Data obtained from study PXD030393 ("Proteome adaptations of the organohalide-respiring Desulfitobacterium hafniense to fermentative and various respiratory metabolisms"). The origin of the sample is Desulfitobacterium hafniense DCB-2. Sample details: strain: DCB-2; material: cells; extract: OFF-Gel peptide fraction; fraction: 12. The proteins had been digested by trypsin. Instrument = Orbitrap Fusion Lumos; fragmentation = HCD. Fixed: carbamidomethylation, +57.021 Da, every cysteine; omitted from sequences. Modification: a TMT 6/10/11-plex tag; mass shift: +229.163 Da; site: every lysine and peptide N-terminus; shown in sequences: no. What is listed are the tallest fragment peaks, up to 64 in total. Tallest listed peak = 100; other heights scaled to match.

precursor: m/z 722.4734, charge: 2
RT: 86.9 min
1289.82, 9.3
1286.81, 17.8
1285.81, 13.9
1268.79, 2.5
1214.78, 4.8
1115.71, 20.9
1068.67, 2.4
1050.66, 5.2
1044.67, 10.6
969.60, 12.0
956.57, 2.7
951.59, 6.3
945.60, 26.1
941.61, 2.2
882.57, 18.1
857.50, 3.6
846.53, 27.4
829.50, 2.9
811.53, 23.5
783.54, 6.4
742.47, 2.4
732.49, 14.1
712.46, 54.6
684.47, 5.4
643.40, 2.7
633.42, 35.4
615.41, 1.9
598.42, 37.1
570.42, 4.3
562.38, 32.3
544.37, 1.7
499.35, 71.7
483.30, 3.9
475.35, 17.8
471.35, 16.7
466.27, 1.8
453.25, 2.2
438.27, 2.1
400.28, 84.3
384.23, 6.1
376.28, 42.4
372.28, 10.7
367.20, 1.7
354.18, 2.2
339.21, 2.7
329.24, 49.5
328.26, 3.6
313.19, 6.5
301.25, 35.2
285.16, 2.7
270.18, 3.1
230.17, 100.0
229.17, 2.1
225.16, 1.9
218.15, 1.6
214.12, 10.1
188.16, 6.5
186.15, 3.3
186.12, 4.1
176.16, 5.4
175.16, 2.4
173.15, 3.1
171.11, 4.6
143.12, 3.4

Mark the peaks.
[(376.28, "y1"), (475.35, "y2"), (562.38, "y3"), (633.42, "y4"), (732.49, "y5"), (846.53, "y6"), (945.60, "y7"), (1044.67, "y8"), (1115.71, "y9"), (329.24, "b1"), (400.28, "b2"), (499.35, "b3"), (598.42, "b4"), (712.46, "b5"), (811.53, "b6"), (882.57, "b7"), (969.60, "b8"), (1068.67, "b9"), (544.37, "y3-H2O"), (615.41, "y4-H2O"), (829.50, "y6-NH3"), (951.59, "b8-H2O"), (1050.66, "b9-H2O"), (301.25, "a1"), (372.28, "a2"), (471.35, "a3"), (570.42, "a4"), (684.47, "a5"), (783.54, "a6"), (941.61, "a8"), (143.12, "internal AV-CO"), (171.11, "internal AV"), (186.12, "internal VN-CO"), (214.12, "internal VN"), (270.18, "internal AVV"), (285.16, "internal NVA"), (313.19, "internal VVN"), (384.23, "internal AVVN"), (230.17, "whole tag")]

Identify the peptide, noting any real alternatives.
  VAVVNVASVK	0.99